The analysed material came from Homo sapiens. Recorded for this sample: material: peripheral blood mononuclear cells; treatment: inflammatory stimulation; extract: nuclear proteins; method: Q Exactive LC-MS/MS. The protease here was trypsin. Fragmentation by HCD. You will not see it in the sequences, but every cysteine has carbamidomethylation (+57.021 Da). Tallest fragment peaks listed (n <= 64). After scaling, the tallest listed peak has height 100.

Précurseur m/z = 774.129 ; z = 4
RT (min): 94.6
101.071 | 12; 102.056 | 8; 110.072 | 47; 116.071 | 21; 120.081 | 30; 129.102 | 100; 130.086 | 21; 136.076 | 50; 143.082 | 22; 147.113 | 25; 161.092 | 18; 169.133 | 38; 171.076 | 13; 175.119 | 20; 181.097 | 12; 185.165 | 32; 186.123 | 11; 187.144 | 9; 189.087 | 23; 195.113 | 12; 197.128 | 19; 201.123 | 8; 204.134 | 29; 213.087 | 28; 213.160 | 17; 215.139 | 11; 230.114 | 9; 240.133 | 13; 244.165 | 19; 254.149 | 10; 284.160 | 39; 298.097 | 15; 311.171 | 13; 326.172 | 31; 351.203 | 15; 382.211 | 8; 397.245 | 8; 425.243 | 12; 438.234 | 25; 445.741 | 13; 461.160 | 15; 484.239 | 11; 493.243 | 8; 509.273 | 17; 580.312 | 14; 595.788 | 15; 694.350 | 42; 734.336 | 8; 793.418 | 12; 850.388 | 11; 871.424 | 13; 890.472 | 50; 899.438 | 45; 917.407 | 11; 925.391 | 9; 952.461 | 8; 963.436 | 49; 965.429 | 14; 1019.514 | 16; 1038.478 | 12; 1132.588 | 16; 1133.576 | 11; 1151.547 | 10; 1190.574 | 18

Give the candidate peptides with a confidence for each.
  STLYCHYLLHCQEQKLEPVNAASFGK (very strong)

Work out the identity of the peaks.
y1-H2O+ 129.102, y9+ 890.472, imm(Y) 136.076, imm(H) 110.072, y7+ 694.350, b3-H2O+ 284.160, internal PV-CO 169.133, internal EPV 326.172, imm(F) 120.081, y2+ 204.134, y4+ 438.234, y1+ 147.113, b2+ 189.087, internal AA 143.082, y1-NH3+ 130.086, internal PV 197.128, a2+ 161.092, y5+ 509.273, y11+ 1132.588, y10+ 1019.514, y3+ 351.203, internal YCH 461.160, internal CH 298.097, y6+ 580.312, b2-H2O+ 171.076, internal PVN 311.171, y9++ 445.741, imm(Q) 101.071, b8+ 1038.478, y8+ 793.418, b14++ 917.407, y2-H2O+ 186.123, internal TL 215.139, b9+ 1151.547, b7+ 925.391, internal AAS 230.114, internal TL-CO 187.144, internal PVNA 382.211, imm(E) 102.056

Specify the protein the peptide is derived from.
MHC class II regulatory factor RFX1 (RFX1, P22670), residues 457 to 482.

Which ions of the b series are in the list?
b2, b7, b8, b9 and b14.